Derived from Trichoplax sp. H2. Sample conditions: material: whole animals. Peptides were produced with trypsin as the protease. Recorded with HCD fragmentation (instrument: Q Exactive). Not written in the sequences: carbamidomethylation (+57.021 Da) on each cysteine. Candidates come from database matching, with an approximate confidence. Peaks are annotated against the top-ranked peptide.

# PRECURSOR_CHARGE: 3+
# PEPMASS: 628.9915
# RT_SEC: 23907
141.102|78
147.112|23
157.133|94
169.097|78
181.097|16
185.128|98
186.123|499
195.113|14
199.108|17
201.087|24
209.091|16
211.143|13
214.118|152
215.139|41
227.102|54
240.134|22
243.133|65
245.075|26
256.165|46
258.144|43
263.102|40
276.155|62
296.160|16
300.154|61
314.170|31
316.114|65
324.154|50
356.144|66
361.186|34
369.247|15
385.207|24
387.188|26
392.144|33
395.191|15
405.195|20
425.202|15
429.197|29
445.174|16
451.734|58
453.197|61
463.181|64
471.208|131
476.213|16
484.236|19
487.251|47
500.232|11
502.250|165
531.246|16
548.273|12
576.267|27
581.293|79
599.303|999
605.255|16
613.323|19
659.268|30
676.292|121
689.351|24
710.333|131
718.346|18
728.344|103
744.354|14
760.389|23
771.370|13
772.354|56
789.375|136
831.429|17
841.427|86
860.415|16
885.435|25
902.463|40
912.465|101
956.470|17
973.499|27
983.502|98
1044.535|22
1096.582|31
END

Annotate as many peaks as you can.
599.30 [y5]; 186.12 [a2]; 502.25 [y4]; 214.12 [b2]; 789.38 [b7]; 710.33 [y6-H2O]; 676.29 [b6]; 728.34 [y6]; 912.47 [y8]; 185.13 [int AI]; 983.50 [y9]; 157.13 [int AI-CO]; 841.43 [y7]; 581.29 [y5-H2O]; 356.14 [int PEE]; 243.13 [int LE]; 316.11 [int DEA]; 463.18 [int FDEA]; 276.16 [y2]; 453.20 [int EPPE]; 300.15 [y5^2]; 772.35 [b7-NH3]; 227.10 [int EP]; 324.15 [int EPP]; 256.17 [int LAA]; 258.14 [y2-H2O]; 215.14 [int LE-CO]; 902.46 [b8]; 263.10 [int FD]; 361.19 [b3]; 392.14 [int FDE]; 1096.58 [y10]; 314.17 [int EAI]; 659.27 [b6-NH3]; 429.20 [int DEAI]; 973.50 [b9]; 245.08 [int DE]; 387.19 [y3-H2O]; 885.44 [b8-NH3]; 385.21 [int AALE]; 201.09 [int EA]; 147.11 [y1]; 1044.54 [b10]; 405.20 [y3]; 484.24 [y4-H2O]; 199.11 [int EP-CO]; 956.47 [b9-NH3]; 209.09 [int EP-H2O]; 605.26 [b5]; 296.16 [int EAI-H2O]; 476.21 [b4]; 369.25 [int AILA]; 195.11 [int PP]; 771.37 [b7-H2O]

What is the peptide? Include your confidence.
{"NVFDEAILAALEPPEEK": 0.99}

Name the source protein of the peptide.
Cdc42hs complexed with A peptide derived from P-21 activated kinase (TRIADDRAFT_50431, B3S037, Trichoplax adhaerens), residues 163 to 179.

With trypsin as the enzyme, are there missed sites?
Missed cleavages: none.